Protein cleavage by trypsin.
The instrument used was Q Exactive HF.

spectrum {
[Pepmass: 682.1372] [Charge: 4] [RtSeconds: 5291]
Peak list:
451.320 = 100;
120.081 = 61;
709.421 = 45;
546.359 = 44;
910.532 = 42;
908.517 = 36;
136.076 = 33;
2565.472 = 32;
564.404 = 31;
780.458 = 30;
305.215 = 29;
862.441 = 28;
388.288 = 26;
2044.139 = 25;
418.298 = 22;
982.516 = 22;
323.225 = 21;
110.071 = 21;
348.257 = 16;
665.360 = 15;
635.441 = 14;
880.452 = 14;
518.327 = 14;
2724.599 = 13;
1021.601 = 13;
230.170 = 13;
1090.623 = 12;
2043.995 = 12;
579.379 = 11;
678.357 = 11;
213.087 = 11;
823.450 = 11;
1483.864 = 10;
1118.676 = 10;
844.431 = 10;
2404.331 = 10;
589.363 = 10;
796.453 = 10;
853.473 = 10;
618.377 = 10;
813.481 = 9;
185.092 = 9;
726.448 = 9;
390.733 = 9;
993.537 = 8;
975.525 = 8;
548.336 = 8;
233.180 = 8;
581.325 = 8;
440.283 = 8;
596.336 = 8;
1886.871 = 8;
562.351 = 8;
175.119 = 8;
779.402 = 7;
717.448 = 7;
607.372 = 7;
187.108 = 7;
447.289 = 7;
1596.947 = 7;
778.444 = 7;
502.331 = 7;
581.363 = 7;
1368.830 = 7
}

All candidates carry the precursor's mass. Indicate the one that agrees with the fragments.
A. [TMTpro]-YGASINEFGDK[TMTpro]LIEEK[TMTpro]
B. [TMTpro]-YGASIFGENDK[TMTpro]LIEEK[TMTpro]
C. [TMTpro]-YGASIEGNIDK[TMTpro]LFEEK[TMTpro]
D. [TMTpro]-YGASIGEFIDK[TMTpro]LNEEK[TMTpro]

Best fit: D
Matching b and y ions: 4 for A, 4 for B, 4 for C and 9 for D.

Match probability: 0.99
Interpreted peaks: imm F at 120.081, imm Y at 136.076, cleaved tag at 305.215, a1+ at 440.283, y1+ at 451.320, y2-H2O+ at 562.351, b3+ at 596.336, b4-H2O+ at 665.360, b5-H2O+ at 778.444, b5+ at 796.453, y4+ at 823.450, b6+ at 853.473, b7+ at 982.516, y6+ at 1368.830, y7+ at 1483.864, y8+ at 1596.947
Further peaks fit a co-eluting peptide: [TMTpro]-AAAC[Carbamidomethyl]TTLGQMATDFAPSFQK[TMTpro], 4+, precursor 681.85. Ions: b2+ at 447.289, b3+ at 518.327, y2+ at 579.379, b4+ at 678.357, y3+ at 726.448, b5+ at 779.402, y4+ at 813.481, b6+ at 880.452, y5+ at 910.532, b7+ at 993.537